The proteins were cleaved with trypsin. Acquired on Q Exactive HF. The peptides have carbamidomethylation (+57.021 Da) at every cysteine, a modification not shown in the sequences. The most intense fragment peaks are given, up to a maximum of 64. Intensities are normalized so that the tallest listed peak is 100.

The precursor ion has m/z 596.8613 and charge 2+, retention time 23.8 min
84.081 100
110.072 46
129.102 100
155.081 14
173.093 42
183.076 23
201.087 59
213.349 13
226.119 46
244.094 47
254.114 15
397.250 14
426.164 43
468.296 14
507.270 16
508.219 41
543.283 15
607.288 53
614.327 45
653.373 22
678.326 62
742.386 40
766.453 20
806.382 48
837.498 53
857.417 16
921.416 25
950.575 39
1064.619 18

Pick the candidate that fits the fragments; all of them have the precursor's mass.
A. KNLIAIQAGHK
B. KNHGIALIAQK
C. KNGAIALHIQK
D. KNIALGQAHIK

Candidate D. b and y ions with a match: 4 for A, 2 for B, 2 for C and 7 for D.

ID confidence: high
Annotation:
immonium K-NH3	84.081
y1-H2O	129.102
y8	837.498
immonium H	110.072
b2-NH3	226.119
y9	950.575
y6	653.373
y7	766.453
y10	1064.619
y3	397.250
y4	468.296
Probable second peptide in the scan: EAADGAAVDAM(ox)R (2+, m/z 596.77): b2 201.087, y4 508.219, y5 607.288, y6 678.326, y8 806.382